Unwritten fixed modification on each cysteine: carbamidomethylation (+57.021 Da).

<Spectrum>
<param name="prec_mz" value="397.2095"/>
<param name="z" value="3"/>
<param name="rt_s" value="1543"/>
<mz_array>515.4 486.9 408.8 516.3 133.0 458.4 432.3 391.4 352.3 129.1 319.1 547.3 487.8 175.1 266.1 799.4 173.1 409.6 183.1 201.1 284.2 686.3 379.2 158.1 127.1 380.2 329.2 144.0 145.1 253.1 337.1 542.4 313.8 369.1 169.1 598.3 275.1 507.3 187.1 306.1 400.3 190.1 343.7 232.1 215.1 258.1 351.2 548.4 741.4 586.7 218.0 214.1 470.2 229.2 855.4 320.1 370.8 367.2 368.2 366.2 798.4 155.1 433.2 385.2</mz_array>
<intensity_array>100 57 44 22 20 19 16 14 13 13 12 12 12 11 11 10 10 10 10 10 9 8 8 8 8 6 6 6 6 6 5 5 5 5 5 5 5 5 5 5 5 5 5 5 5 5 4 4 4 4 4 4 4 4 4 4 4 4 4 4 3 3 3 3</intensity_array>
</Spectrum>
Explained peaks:
ion	m/z
y1	175.1
y2	232.1
y3	319.1
y4	432.3
y5	547.3
y6 2+	352.3
y7 2+	408.8
y8 2+	458.4
y9 2+	486.9
y10 2+	515.4
b2	218.0
b3	275.1
y1-NH3	158.1
y2-H2O	214.1
y2-NH3	215.1
y7-H2O	798.4
y7-NH3	799.4
a1	133.0
a2	190.1
precursor-H2O 3+	391.4
y4 isotope	433.2
y5 isotope	548.4
Top candidate: CGGVLRDLSGR
Probability correct: 99%
Mods: only the fixed ones
Elemental formula: C47H84N18O16S
Precursor error: +2.8 ppm
Explained intensity: 58%
Backbone bonds with an ion: 10 of 10
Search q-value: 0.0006

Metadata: Source species: Sus scrofa domesticus. Sample details: strain: Duroc; material: seminal plasma extracellular vesicles; method: nano-LC C18, Orbitrap Fusion Lumos, positive mode, data-dependent acquisition. Proteins were proteolysed with trypsin. The fragmentation method was HCD. Expect fragment mass errors of up to 0.5 m/z.